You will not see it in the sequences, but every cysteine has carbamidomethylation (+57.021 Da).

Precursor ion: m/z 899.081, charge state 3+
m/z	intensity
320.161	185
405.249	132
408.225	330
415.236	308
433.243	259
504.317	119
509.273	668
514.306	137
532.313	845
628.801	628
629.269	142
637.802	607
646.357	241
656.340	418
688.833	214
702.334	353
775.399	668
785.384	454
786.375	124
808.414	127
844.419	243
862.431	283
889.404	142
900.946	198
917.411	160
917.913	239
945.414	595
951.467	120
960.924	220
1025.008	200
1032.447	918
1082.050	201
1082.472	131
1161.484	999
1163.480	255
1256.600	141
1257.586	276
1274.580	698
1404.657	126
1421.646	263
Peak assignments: 320.161 b(3); 405.249 a(4); 408.225 y(3); 415.236 b(4)-H2O; 433.243 b(4); 504.317 a(5); 509.273 y(4); 514.306 b(5)-H2O; 532.313 b(5); 646.357 b(6); 656.340 y(5); 775.399 b(7); 785.384 y(6); 844.419 b(8)-H2O; 862.431 b(8); 917.411 y(15)²⁺; 917.913 y(15)²⁺+i; 945.414 y(7); 960.924 y(16)²⁺; 1032.447 y(8); 1082.472 y(18)²⁺; 1161.484 y(9); 1256.600 b(12)-H2O; 1257.586 b(12)-NH3; 1404.657 b(13)-NH3
Putative IDs:
1) FATLVNESPNNSFIESCEFTFNK, probability 99%
Modified residues: only the fixed ones
Monoisotopic mass: 2694.2272 Da
Matched intensity: 68%
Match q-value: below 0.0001
Measured neutral mass: 2694.221 Da
Order taken from the database: F1-T3, P9-I14, F21-K23

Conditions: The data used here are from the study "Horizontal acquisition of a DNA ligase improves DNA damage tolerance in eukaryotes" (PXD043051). The specimen is from Adineta vaga. Conditions of this sample: material: whole animal soluble protein extract. Proteolytic enzyme: trypsin. The spectra were recorded on timsTOF Pro.